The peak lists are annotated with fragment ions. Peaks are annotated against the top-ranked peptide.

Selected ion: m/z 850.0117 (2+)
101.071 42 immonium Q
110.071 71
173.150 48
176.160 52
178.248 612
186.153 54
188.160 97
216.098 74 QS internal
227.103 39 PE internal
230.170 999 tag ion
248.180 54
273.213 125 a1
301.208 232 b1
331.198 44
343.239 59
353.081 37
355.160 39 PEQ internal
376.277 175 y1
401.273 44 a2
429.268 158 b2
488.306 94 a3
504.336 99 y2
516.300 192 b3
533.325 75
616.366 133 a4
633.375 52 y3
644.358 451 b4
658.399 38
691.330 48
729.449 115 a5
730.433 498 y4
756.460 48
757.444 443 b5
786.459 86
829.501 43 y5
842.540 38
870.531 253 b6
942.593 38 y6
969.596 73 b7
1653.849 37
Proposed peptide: [+229.1629]-AQSQLLVPEQK[+229.1629]
Chance of being right: 0.99
Could also be: none found
Formula: C70[13C]8H133N17[15N]2O22 | Theoretical neutral mass: 1698.0082 Da | Mass error: +0.4 ppm | Matched intensity: 75% | Protein's organism: Homo sapiens | Measured neutral mass: 1698.009 Da

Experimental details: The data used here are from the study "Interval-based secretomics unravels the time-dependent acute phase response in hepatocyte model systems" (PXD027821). Sample: Homo sapiens. The sample: material: secretome (cell culture supernatant). Proteolysis: trypsin. MS instrument: Q Exactive.